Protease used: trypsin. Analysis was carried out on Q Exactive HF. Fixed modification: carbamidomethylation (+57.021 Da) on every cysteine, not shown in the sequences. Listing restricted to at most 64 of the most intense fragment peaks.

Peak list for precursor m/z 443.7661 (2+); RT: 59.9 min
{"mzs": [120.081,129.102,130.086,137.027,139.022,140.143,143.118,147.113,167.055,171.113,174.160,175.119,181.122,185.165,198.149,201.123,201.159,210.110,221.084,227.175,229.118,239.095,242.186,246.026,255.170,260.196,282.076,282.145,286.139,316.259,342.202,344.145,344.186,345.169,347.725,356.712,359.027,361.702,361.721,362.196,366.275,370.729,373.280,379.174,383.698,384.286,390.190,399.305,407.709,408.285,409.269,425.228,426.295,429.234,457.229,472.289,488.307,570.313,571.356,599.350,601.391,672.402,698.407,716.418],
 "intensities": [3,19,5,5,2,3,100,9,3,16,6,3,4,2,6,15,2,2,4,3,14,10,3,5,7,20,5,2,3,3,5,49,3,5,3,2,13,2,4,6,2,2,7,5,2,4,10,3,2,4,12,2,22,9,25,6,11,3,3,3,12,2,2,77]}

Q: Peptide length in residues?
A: Length: 8 residues.

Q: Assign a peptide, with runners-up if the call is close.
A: GIDIDILK
Probability correct: 99%
Other candidates: none found

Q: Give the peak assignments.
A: 129.102 = y1-H2O | 130.086 = y1-NH3 | 143.118 = a2 | 147.113 = y1 | 171.113 = b2 | 201.123 = internal ID-CO | 227.175 = internal IL | 229.118 = internal ID | 242.186 = y2-H2O | 260.196 = y2 | 286.139 = b3 | 342.202 = internal IDI | 344.145 = internal DID | 373.280 = y3 | 457.229 = internal IDID | 488.307 = y4 | 601.391 = y5 | 698.407 = y6-H2O | 716.418 = y6

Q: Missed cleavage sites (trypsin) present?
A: No, none.